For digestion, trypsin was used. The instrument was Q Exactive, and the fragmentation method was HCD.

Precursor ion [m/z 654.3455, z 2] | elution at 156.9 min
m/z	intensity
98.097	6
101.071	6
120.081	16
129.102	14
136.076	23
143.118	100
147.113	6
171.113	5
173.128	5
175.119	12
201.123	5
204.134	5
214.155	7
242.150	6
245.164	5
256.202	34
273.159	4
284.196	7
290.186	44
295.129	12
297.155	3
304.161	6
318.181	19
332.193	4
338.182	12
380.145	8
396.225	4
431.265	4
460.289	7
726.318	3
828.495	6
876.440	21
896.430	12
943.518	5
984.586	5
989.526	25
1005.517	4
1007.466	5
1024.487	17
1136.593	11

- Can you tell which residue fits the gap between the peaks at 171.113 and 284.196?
  Peak-to-peak difference 113.083; matches leucine or isoleucine (L/I), residue mass 113.084.

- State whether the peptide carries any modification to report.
  Affirmative: carbamidomethylation on the N-terminus and carbamidomethylation on C6.

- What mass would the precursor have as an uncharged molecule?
  1306.676 Da, which is the difference m/z − 1.00728 multiplied by 2.

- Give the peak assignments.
  y1 +R: 175.119
y2 +Y: 338.182
y5 +C[Carbamidomethyl]LD: 726.318
y7 +GL: 896.430
y8 +Q: 1024.487
b1 +[Carbamidomethyl]-L: 171.113
b2 +L: 284.196
y8-17: 1007.466
a1: 143.118
a2: 256.202
internal LQ-28: 214.155
internal LQ: 242.150
Q immonium: 101.071
Y immonium: 136.076

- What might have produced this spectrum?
  #1 [Carbamidomethyl]-LLQGLC[Carbamidomethyl]LDYR: highly likely

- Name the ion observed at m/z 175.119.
  The ion y1 accounts for m/z 175.119: the last residue (R), charge 1+.